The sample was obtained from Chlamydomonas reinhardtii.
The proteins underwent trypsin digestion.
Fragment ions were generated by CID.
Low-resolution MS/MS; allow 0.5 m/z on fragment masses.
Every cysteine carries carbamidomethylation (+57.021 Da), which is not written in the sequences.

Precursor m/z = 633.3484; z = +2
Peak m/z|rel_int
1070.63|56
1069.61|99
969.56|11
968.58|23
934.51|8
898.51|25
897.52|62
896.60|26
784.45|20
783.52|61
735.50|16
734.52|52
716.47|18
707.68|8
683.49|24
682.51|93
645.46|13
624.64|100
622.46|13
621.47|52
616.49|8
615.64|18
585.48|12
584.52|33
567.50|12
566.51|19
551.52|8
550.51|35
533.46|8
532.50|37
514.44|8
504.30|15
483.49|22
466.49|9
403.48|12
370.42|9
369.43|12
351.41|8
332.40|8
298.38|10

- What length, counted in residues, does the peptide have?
  12 residues in total.

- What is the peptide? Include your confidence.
  PVTAYIAFANAK (99%)

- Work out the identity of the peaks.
  298.38: b3, 332.40: y3, 351.41: b4-H2O, 369.43: b4, 403.48: y4, 504.30: a5, 514.44: b5-H2O, 532.50: b5, 533.46: b5 13C, 550.51: y5, 551.52: y5 13C, 621.47: y6, 622.46: y6 13C, 624.64: p-H2O^2+, 645.46: b6, 716.47: b7, 734.52: y7, 735.50: y7 13C, 897.52: y8, 898.51: y8 13C, 934.51: b9, 968.58: y9, 969.56: y9 13C, 1069.61: y10, 1070.63: y10 13C

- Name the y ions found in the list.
  y3, y4, y5, y6, y7, y8, y9 and y10.

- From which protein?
  HMG box domain-containing protein (CHLRE_16g672300v5, A8J3F0), residues 139 to 150.

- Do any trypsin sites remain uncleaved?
  No missed cleavages.

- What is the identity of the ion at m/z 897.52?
  At m/z 897.52: y8, corresponding to the last 8 residues (YIAFANAK), charge 1+.